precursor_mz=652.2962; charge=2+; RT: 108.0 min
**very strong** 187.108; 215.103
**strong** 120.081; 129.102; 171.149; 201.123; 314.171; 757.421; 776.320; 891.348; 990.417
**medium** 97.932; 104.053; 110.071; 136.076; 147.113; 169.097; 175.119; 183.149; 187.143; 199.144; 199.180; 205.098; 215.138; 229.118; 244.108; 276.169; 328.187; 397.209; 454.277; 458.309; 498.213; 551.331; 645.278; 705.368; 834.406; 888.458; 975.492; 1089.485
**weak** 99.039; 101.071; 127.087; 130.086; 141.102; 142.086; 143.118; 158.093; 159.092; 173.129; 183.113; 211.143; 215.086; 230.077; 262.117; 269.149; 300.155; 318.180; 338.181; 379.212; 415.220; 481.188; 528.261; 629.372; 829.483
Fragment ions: 215.103 = b2, 187.108 = a2, 891.348 = y6, 314.171 = b3, 990.417 = y7, 120.081 = immonium F, 776.320 = y5, 171.149 = int VV-CO, 645.278 = y4, 1089.485 = y8, 175.119 = y1, 136.076 = immonium Y, 199.144 = int VV, 498.213 = y3, 104.053 = immonium M, 338.181 = y2, 528.261 = b5, 481.188 = y3-NH3, 158.093 = y1-NH3
Assignment: DVVVDMFC(+57.02)YR
Estimated confidence: 0.99
Theoretical neutral mass: 1302.5737 Da
Precursor mass error: +3.2 ppm
Intensity explained: 64%
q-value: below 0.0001
Organism: Nematostella vectensis
Precursor neutral mass: 1302.578 Da
Order taken from the database: D1-V2
Looks chimeric with: DVLSMPSDLGLR [z=2] - 328.187 = b3, 415.220 = b4, 458.309 = y4, 757.421 = y7, 888.458 = y8, 975.492 = y9

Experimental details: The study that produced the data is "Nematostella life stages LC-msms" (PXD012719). The specimen is from Nematostella vectensis. The study compares proteomes, especially toxin abundances, across life stages of the sea anemone Nematostella vectensis. Unfertilized eggs (4 replicates) were re-run separately from other stages to avoid carry-over of abundant adult toxins, and one adult female sample was re-run for comparability with the earlier dataset. The sample was digested using trypsin. Mass spectrometer: Q Exactive. Fragmentation method: HCD.